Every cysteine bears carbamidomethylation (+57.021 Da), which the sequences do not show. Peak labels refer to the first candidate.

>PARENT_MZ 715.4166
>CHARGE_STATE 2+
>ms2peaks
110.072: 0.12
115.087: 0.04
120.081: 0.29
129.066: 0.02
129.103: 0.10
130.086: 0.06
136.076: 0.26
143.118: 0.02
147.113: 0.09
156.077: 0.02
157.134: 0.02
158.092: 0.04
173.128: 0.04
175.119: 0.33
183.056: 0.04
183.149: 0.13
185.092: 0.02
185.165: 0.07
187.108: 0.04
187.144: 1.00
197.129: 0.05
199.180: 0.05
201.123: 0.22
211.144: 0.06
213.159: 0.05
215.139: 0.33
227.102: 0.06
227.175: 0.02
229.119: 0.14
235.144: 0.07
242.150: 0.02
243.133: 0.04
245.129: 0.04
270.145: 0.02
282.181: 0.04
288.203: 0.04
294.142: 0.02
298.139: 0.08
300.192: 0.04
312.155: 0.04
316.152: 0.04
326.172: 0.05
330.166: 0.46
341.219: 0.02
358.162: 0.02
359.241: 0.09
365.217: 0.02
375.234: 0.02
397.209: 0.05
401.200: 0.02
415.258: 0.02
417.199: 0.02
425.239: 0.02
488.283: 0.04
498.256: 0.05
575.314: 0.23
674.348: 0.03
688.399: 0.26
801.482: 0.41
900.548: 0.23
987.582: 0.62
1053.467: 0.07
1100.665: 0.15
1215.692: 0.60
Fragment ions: 158.092 [y1-NH3]; 173.128 [internal IS-CO]; 175.119 [y1]; 185.165 [internal VL-CO]; 187.108 [internal SV]; 187.144 [a2]; 197.129 [b2-H2O]; 199.180 [internal LL-CO]; 201.123 [internal IS]; 213.159 [internal VL]; 215.139 [b2]; 227.175 [internal LL]; 229.119 [internal ID]; 282.181 [internal ISV-H2O]; 288.203 [y2]; 298.139 [internal DIS-H2O]; 300.192 [internal ISV]; 312.155 [b3-H2O]; 316.152 [internal DIS]; 330.166 [b3]; 359.241 [y3]; 401.200 [internal LSEA]; 425.239 [b4-H2O]; 488.283 [y4]; 575.314 [y5]; 688.399 [y6]; 801.482 [y7]; 900.548 [y8]; 987.582 [y9]; 1100.665 [y10]; 1215.692 [y11]
Possible peptides:
1) TIDISVLLSEAIR, 99%
Modifications: none
Elemental formula: C63H112N16O21
Error: -0.1 ppm
Bonds covered: 11 of 12
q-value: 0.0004
Residues whose order the peaks leave open: T1-I2

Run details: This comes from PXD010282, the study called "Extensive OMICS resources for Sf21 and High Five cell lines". The study's record names Spodoptera frugiperda and Trichoplusia ni. Experimental condition: strain: Sf21; material: cells; extract: tryptic peptides, high pH reversed-phase prefractionated; method: MaxQuant Andromeda peak list, HCD FTMS. Digestion was done with trypsin. Fragment m/z values are singly charged equivalents where a charge could be assigned, and as recorded otherwise.